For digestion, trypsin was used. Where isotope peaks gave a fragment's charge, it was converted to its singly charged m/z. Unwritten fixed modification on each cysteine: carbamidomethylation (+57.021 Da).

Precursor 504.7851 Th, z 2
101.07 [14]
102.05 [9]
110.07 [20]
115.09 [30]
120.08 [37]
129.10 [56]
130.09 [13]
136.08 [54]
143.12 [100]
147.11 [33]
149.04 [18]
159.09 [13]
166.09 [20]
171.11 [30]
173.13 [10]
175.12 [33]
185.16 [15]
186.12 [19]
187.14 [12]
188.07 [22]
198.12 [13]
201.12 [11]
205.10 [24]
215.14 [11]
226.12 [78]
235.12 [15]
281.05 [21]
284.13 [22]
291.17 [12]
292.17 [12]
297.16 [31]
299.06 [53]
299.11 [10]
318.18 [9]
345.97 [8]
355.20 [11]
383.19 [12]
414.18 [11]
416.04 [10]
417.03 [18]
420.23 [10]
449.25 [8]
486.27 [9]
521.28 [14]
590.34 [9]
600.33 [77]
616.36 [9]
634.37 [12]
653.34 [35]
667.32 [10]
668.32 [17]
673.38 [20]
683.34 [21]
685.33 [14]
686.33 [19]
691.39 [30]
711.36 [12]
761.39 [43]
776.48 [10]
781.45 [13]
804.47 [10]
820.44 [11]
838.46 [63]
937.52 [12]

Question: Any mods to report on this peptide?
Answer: No, there is none to report.

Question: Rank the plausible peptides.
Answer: AVGKPHTLW (0.99)

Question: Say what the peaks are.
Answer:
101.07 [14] ?
102.05 [9] ?
110.07 [20] immonium H
115.09 [30] ?
120.08 [37] ?
129.10 [56] ?
130.09 [13] ?
136.08 [54] ?
143.12 [100] a2
147.11 [33] ?
149.04 [18] ?
159.09 [13] immonium W
166.09 [20] ?
171.11 [30] b2
173.13 [10] ?
175.12 [33] ?
185.16 [15] ?
186.12 [19] ?
187.14 [12] ?
188.07 [22] ?
198.12 [13] ?
201.12 [11] ?
205.10 [24] y1
215.14 [11] ?
226.12 [78] ?
235.12 [15] ?
281.05 [21] ?
284.13 [22] ?
291.17 [12] ?
292.17 [12] ?
297.16 [31] ?
299.06 [53] ?
299.11 [10] ?
318.18 [9] y2
345.97 [8] ?
355.20 [11] ?
383.19 [12] ?
414.18 [11] ?
416.04 [10] ?
417.03 [18] ?
420.23 [10] int(GKPH)
449.25 [8] int(PHTL)
486.27 [9] ?
521.28 [14] ?
590.34 [9] b6
600.33 [77] ?
616.36 [9] ?
634.37 [12] ?
653.34 [35] y5
667.32 [10] ?
668.32 [17] ?
673.38 [20] b7-H2O
683.34 [21] ?
685.33 [14] ?
686.33 [19] ?
691.39 [30] b7
711.36 [12] ?
761.39 [43] ?
776.48 [10] a8
781.45 [13] ?
804.47 [10] b8
820.44 [11] y7-H2O
838.46 [63] y7
937.52 [12] y8

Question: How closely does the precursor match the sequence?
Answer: Since the calculated m/z is 504.7849, the error works out to +0.4 ppm.

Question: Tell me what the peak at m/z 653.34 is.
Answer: The ion observed at m/z 653.34 is y5. It represents the last 5 residues (PHTLW), charge 1+.